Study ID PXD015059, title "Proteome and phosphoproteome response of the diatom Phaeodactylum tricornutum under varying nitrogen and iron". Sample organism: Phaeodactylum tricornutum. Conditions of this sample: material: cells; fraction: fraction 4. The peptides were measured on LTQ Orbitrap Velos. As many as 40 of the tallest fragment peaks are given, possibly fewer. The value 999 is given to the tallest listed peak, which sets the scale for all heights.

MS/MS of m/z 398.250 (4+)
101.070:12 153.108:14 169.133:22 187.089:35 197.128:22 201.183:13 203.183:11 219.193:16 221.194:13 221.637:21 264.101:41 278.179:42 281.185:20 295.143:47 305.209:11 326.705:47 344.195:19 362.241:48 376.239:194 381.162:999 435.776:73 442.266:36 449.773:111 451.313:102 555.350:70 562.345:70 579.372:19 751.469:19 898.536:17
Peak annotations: 451.313 [y1], 579.372 [y2], 442.266 [b1], 221.637 [b1 2+], 555.350 [b2], 278.179 [b2 2+], 326.705 [b3 2+], 751.469 [b4], 376.239 [b4 2+], 898.536 [b5], 449.773 [b5 2+], 562.345 [y2-NH3], 344.195 [internal-PVF], 101.070 [immonium Q], 305.209 [intact tag]
First choice: (+304.21)-HLPVFLQK(+304.21) (confidence 99%)
Chemical formula: C62[13C]14H124N18[15N]2O16
Explained intensity: 36%
Precursor neutral mass: 1588.971 Da
Order not shown by the fragments: none